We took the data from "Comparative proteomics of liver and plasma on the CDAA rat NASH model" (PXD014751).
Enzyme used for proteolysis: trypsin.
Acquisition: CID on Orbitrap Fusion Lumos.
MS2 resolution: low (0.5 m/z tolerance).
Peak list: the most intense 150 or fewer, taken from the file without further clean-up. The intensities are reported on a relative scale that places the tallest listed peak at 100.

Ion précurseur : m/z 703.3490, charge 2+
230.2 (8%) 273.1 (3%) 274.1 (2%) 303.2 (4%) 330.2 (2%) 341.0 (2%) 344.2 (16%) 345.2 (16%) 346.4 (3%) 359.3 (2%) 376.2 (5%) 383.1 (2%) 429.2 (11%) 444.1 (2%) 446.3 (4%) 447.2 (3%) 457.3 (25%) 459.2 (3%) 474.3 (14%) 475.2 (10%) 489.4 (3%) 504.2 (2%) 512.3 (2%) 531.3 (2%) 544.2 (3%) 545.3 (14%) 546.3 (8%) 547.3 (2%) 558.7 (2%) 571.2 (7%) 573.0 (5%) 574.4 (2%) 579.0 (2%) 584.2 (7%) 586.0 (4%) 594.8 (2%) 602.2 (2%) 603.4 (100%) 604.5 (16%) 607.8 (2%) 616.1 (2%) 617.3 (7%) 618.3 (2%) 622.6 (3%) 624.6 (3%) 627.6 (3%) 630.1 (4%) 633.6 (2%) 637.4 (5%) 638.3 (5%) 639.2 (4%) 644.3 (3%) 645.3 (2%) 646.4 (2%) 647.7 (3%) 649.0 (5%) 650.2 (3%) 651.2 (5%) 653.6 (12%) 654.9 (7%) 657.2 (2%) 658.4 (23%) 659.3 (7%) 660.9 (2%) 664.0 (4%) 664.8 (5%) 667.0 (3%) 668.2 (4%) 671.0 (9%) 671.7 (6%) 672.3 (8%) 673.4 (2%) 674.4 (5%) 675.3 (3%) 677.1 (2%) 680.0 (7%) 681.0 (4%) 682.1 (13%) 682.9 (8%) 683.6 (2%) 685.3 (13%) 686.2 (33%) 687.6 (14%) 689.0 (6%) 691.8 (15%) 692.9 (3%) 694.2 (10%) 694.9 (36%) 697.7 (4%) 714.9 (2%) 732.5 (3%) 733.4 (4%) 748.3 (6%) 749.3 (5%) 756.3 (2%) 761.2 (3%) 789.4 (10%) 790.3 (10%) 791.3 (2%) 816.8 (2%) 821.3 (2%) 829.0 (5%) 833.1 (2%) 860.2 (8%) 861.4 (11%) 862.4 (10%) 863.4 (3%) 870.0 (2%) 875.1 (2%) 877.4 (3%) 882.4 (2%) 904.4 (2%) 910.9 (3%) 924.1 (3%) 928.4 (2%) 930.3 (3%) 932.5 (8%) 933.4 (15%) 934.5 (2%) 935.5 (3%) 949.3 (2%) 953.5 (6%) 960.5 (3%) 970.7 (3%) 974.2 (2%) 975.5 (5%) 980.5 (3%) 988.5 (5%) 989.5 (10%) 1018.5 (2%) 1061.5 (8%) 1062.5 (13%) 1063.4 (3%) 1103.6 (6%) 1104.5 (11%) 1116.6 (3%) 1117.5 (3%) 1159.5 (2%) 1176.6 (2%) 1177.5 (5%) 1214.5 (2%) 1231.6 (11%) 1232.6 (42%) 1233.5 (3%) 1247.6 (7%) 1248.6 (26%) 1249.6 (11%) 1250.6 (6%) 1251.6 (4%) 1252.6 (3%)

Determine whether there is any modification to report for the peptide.
Yes. Mods: a TMT 6/10/11-plex tag on the N-terminus.

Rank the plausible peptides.
- (tmt)-DEAIMAQQDR, 0.99

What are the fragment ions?
273.1 is y2-17; 345.2 is b1; 446.3 is a2; 457.3 is b2-17; 474.3 is b2; 545.3 is b3; 546.3 is y4; 547.3 is y4 isotope; 617.3 is y5; 618.3 is y5 isotope; 658.4 is b4; 659.3 is b4 isotope; 694.2 is precursor-18^2+; 748.3 is y6; 789.4 is b5; 861.4 is y7; 932.5 is y8; 988.5 is b7; 1061.5 is y9; 1116.6 is b8; 1231.6 is b9

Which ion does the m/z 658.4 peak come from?
Ion: b4. m/z: 658.4. Corresponds to the first 4 residues (DEAI), charge 1+.

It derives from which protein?
Ubiquitin thioesterase OTUB1 (Otub1, B2RYG6), residues 27 to 36.